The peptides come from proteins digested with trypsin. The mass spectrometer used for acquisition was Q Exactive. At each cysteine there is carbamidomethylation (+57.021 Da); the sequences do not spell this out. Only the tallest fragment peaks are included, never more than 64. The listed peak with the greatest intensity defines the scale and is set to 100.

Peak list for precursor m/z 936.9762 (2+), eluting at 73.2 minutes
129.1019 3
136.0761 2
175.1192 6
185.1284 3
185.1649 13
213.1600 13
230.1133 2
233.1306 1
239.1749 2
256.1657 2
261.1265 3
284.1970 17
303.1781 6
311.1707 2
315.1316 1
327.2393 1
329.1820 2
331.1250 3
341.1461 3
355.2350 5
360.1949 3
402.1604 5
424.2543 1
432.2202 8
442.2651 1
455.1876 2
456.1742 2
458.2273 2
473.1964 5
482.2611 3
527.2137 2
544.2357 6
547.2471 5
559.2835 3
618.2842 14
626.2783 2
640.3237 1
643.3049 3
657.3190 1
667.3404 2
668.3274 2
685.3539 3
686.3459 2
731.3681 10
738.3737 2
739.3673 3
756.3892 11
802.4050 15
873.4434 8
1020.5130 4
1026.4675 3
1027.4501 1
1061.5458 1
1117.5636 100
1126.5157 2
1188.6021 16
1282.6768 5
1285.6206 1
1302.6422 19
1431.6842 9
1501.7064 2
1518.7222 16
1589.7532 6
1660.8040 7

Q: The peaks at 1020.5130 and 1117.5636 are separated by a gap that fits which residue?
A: A gap of 97.0506 fits proline (P), residue mass 97.0528.

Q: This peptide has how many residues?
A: Length: 18 residues.

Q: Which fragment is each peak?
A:
y1: 175.1192
y9: 1020.5130
y10: 1117.5636
y10^2: 559.2835
y11: 1188.6021
y12: 1302.6422
y13: 1431.6842
y14: 1518.7222
y15: 1589.7532
y16: 1660.8040
b2: 213.1600
b3: 284.1970
b4: 355.2350
b5: 442.2651
b7: 685.3539
b8: 756.3892
y12-NH3: 1285.6206
y12-NH3^2: 643.3049
y14-NH3: 1501.7064
b5-H2O: 424.2543
b7-H2O: 667.3404
b7-NH3: 668.3274
b8-H2O: 738.3737
b8-NH3: 739.3673
a2: 185.1649
a4: 327.2393
internal-IA: 185.1284
internal-AAS: 230.1133
internal-IAA: 256.1657
internal-ENA: 315.1316
internal-SEN: 331.1250
internal-ASEN: 402.1604

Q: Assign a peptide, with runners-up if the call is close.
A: VIAASENAPM[+15.9949]AAIADEKR
Estimated confidence: 0.99
Alternative assignments: none in contention

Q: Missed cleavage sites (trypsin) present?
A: 1 altogether: after K17.